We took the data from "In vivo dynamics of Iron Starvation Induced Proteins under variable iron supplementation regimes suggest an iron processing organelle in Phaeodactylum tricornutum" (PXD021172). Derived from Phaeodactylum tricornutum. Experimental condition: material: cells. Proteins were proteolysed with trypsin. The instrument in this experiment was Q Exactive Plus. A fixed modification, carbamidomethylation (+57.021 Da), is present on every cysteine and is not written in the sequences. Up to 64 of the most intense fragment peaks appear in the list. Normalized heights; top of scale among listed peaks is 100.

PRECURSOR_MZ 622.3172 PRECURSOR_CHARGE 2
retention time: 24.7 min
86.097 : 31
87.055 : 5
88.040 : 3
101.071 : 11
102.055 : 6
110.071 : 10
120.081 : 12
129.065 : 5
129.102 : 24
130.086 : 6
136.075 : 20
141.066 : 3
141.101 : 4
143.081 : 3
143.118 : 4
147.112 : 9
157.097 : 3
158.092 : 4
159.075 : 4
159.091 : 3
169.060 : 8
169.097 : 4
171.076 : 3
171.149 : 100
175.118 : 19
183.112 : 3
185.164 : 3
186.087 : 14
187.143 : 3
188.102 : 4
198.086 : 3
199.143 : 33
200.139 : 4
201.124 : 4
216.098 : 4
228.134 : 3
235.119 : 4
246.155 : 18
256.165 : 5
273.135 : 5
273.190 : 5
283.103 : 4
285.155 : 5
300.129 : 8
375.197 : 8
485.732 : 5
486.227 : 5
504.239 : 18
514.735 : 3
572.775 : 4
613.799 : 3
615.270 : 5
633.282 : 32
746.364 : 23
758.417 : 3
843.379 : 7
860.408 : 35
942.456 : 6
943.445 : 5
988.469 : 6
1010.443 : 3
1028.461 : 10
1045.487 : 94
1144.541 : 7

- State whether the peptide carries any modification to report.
  The answer is no.

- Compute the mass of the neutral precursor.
  Applying (m/z − 1.00728) × 2 yields 1242.620 Da.

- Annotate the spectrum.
  175.118 -> y1+ +R, 246.155 -> y2+ +A, 375.197 -> y3+ +E, 504.239 -> y4+ +E, 633.282 -> y5+ +E, 746.364 -> y6+ +L, 860.408 -> y7+ +N, 988.469 -> y8+ +Q, 1045.487 -> y9+ +G, 572.775 -> y10++ +V, 199.143 -> b2+ +VV, 256.165 -> b3+ +G, 158.092 -> y1-NH3+, 486.227 -> y4-H2O+, 615.270 -> y5-H2O+, 843.379 -> y7-NH3+, 485.732 -> y8-H2O++, 1028.461 -> y9-NH3+, 514.735 -> y9-NH3++, 171.149 -> a2+, 613.799 -> precursor-NH3++, 129.102 -> VG-CO internal, 157.097 -> VG internal, 186.087 -> GQ internal, 200.139 -> NL-CO internal, 228.134 -> NL internal, 285.155 -> VGQ internal, 300.129 -> GQN internal, 86.097 -> imm. L/I, 87.055 -> imm. N, 101.071 -> imm. Q, 102.055 -> imm. E

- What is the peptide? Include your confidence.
  1. VVGQNLEEEAR (confidence 0.99)

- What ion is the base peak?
  The peak at m/z 171.149 is the ion a2+, which here means the first 2 residues (VV), charge 1+, minus CO.

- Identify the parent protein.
  PH domain-containing protein (PTTT1_LOCUS25338, A0A8J9X2X6), residues 706 to 716.